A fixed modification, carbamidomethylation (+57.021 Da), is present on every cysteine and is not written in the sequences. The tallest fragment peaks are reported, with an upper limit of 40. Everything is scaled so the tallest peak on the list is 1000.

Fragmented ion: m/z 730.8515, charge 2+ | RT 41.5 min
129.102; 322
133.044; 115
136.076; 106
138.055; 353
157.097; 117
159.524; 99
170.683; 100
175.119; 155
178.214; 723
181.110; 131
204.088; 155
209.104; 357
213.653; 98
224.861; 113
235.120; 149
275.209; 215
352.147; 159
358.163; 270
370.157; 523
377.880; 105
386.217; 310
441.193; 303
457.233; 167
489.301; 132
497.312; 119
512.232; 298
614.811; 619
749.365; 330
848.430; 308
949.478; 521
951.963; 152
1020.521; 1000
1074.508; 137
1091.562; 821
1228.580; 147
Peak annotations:
y1 175.119
y4 386.217
y7 749.365
y8 848.430
y9 949.478
y10 1020.521
y11 1091.562
y12^2 614.811
b3 370.157
b4 441.193
b5 512.232
b3-H2O 352.147
internal-HA-CO 181.110
internal-HA 209.104
Leading candidate: TMHAATVFTDGGPR
Estimated confidence: very high, 99%
Could also be: nothing close
Elemental formula: C62H97N19O20S; Calculated mass: 1459.6878 Da; Matched intensity: 60%; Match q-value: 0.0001; Precursor neutral mass: 1459.688 Da; Residues the ladder does not order: T1-M2, F8-D10, G11-P13

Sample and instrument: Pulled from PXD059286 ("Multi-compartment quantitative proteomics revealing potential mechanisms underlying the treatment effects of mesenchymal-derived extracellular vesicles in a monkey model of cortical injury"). The analysed material came from Macaca mulatta. Conditions of this sample: material: depleted plasma; health: cortical injury of primary motor cortex; time: 14 days after injury (before second infusion). Digestion of the proteins employed trypsin. Acquisition details: instrument Orbitrap Fusion Lumos, fragmentation HCD.